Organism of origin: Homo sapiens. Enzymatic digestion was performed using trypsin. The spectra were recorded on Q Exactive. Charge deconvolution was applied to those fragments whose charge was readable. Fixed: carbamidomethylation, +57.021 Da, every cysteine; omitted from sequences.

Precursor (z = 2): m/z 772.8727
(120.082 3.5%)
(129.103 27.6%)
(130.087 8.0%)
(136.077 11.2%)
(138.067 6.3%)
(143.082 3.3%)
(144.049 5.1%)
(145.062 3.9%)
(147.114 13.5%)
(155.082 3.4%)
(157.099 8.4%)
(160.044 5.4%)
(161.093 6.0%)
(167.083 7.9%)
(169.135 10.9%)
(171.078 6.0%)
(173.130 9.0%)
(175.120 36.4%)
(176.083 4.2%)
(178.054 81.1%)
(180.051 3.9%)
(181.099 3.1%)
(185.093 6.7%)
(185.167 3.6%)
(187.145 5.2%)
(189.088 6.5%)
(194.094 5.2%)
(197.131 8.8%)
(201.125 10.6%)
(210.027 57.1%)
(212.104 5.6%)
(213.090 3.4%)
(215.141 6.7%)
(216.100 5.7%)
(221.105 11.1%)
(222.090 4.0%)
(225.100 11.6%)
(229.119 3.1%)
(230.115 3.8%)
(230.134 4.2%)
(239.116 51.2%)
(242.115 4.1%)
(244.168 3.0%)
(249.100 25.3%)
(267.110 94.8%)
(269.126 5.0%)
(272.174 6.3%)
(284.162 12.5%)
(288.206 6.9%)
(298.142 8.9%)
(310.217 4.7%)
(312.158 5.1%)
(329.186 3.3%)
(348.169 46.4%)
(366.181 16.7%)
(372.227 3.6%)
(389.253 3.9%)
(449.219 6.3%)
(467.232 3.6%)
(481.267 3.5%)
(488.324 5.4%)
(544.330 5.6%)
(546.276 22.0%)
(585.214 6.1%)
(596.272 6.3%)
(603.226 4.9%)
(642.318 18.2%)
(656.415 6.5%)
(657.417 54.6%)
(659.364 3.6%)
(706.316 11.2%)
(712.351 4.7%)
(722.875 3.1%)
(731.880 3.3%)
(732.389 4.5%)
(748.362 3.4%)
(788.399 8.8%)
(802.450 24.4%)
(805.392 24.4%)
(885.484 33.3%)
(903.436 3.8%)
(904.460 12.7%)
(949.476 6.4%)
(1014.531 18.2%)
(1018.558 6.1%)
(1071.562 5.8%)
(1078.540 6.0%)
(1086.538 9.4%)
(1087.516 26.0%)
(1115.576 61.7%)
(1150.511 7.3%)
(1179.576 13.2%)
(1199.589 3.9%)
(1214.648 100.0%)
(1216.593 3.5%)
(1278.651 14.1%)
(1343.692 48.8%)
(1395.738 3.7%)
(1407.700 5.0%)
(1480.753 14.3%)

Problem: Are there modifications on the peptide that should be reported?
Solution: Yes. The peptide carries the following: oxidation on M6.

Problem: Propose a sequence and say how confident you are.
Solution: HEVTEM(ox)GQEVTLR, 0.99

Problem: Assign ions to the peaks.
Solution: 175.12 -> y1; 239.12 -> a2; 249.10 -> b2-H2O; 267.11 -> b2; 288.21 -> y2; 348.17 -> b3-H2O; 366.18 -> b3; 372.23 -> y3-NH3; 389.25 -> y3; 449.22 -> b4-H2O; 467.23 -> b4; 488.32 -> y4; 596.27 -> b5; 802.45 -> y7; 885.48 -> y8-CH4SO; 949.48 -> y8; 1014.53 -> y9-CH4SO; 1078.54 -> y9; 1115.58 -> y10-CH4SO; 1179.58 -> y10; 1214.65 -> y11-CH4SO; 1278.65 -> y11; 1343.69 -> y12-CH4SO; 1407.70 -> y12

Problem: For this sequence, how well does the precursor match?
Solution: That is an error of +0.5 ppm, since the calculated m/z is 772.8723.